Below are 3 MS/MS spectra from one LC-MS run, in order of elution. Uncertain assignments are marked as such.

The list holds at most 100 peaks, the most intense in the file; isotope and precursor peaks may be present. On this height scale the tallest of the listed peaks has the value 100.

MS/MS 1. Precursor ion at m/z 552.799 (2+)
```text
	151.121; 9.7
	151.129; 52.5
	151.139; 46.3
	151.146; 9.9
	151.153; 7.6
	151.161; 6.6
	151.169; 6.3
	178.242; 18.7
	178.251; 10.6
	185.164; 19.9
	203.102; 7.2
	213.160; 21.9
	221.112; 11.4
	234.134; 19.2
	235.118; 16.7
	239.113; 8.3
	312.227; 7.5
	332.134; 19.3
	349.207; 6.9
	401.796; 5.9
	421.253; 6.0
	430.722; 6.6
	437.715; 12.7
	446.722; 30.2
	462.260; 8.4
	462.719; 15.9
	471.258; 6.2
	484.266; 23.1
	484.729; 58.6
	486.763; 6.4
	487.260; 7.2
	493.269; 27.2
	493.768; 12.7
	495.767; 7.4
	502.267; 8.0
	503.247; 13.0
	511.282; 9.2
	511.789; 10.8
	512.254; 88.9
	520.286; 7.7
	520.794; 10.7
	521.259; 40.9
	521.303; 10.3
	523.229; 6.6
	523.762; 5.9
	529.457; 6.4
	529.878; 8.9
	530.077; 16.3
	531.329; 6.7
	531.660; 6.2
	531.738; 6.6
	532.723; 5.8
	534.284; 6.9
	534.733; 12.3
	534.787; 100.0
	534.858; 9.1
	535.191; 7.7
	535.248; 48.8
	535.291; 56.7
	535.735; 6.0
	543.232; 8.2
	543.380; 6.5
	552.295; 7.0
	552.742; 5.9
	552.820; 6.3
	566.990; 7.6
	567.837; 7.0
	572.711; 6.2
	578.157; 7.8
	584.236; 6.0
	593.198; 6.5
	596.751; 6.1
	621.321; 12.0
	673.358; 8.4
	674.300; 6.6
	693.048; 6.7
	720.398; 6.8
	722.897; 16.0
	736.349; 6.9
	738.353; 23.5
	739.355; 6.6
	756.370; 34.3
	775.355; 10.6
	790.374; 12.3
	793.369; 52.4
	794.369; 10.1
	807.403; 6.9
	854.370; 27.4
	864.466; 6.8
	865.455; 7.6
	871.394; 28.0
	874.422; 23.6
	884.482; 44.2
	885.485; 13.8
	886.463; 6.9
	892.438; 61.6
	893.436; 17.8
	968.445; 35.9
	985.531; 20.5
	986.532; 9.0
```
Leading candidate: VLVGDGGTGKTT
Estimated confidence: 99%
Other candidates: none found
Ions assigned:
ion	m/z
a2	185.164
y2-H2O	203.102
b2	213.160
y2	221.112
b3	312.227
y3	349.207
y10-H2O++	437.715
y10++	446.722
b11-H2O++	484.266
b11++	493.269
b11++ isotope	493.768
y7	621.321
y8	736.349
y9-H2O	775.355
y9	793.369
y9 isotope	794.369
y10-H2O	874.422
b10	884.482
b10 isotope	885.485
y10	892.438
y10 isotope	893.436
b11	985.531
b11 isotope	986.532

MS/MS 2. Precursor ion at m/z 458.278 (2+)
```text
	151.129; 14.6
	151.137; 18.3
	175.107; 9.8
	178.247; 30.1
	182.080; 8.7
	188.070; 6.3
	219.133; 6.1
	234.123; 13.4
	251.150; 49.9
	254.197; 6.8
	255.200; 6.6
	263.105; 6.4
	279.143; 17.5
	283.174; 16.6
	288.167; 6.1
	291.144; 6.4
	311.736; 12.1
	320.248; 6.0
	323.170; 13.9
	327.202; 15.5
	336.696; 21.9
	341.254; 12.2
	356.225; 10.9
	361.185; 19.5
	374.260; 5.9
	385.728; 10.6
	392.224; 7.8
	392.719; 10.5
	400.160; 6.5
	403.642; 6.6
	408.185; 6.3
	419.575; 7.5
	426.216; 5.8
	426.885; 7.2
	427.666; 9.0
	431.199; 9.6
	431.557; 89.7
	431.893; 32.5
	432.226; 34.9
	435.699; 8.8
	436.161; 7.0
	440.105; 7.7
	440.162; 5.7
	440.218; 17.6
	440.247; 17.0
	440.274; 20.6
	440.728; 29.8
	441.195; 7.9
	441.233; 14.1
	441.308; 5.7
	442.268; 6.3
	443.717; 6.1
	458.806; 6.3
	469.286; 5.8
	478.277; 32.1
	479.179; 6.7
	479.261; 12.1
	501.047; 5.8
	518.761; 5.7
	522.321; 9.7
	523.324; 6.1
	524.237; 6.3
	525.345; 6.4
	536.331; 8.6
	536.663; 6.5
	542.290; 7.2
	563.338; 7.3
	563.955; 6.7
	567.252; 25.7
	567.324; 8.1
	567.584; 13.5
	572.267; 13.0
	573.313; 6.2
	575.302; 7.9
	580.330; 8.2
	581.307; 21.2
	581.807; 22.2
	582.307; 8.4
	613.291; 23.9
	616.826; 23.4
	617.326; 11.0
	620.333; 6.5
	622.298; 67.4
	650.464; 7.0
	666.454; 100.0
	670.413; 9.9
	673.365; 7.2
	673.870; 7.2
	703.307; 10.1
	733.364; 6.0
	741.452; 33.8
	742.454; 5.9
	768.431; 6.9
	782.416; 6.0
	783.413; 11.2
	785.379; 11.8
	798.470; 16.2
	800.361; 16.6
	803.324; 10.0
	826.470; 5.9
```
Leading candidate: KVITDIAGV
Estimated confidence: 75%
Other candidates: VLKLSEAGV (confidence 15%)
Another sequence also explains some of the peaks.
Ions assigned (best match):
ion	m/z
y2	175.107
b3	341.254
y6	575.302
b6	670.413
b7	741.452
b7 isotope	742.454
b8	798.470
Likely co-fragmented peptide: NHILPPMDHSTI, charge 3, m/z 458.90; its peaks: b4 478.277, y5 572.267, y6 703.307, y7 800.361

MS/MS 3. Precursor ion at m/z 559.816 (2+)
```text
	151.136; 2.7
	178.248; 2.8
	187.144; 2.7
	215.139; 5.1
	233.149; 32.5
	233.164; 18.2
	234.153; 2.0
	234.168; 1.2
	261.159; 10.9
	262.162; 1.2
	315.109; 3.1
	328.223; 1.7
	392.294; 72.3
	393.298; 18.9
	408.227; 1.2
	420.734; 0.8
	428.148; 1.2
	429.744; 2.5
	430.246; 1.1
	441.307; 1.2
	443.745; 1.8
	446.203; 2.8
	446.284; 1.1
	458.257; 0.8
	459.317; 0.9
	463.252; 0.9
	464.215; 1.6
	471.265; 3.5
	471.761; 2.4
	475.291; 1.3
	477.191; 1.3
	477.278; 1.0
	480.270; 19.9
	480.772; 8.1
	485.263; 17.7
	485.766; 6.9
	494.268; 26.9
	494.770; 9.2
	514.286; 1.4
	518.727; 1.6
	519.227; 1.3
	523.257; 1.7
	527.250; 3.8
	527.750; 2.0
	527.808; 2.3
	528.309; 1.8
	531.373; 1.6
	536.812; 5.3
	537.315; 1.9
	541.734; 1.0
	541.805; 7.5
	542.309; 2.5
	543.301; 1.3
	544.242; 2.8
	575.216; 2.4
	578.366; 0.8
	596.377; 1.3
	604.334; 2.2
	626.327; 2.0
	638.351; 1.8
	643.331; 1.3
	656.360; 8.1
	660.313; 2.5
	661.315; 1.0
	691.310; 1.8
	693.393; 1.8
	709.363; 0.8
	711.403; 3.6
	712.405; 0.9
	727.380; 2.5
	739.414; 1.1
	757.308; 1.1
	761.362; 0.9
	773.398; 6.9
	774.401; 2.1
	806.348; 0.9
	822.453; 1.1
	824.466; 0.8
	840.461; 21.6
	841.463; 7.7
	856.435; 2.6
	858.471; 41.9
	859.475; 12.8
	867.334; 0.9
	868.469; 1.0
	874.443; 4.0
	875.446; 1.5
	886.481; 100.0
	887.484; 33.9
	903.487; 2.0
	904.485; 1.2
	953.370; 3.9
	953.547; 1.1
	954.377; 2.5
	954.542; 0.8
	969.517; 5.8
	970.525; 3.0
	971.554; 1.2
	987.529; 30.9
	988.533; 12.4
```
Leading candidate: FLFDHLLTL
Estimated confidence: 99%
Other candidates: none found
Ions assigned:
ion	m/z
y2-H2O	215.139
y2	233.149
a2	233.164
y2 isotope	234.153
a2 isotope	234.168
b2	261.159
b2 isotope	262.162
y3-H2O	328.223
b3	408.227
y7-H2O++	420.734
y7++	429.744
y7++ isotope	430.246
y4-H2O	441.307
b7++	443.745
y4	459.317
y8-H2O++	477.278
b8-H2O++	485.263
b8-H2O++ isotope	485.766
b8++	494.268
b8++ isotope	494.770
b4	523.257
y5-H2O	578.366
y5	596.377
b5	660.313
b5 isotope	661.315
y6-H2O	693.393
y6	711.403
y6 isotope	712.405
b6	773.398
b6 isotope	774.401
y7-H2O	840.461
y7-H2O isotope	841.463
y7	858.471
y7 isotope	859.475
b7-H2O	868.469
b7	886.481
b7 isotope	887.484
y8-H2O	953.547
y8-H2O isotope	954.542
b8-H2O	969.517
b8-H2O isotope	970.525
y8	971.554
b8	987.529
b8 isotope	988.533

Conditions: The specimen is from Homo sapiens. Experimental condition: material: CD34-enriched hematopoietic progenitor cells from mobilized blood; clinical group: benign (no hematological malignancy); extract: HLA class I peptides (W6/32 immunoaffinity); method: nano-LC-MS/MS, Orbitrap Fusion Lumos, CID, positive. Enzyme: none (no digestion step). Tandem mass spectra were obtained by CID.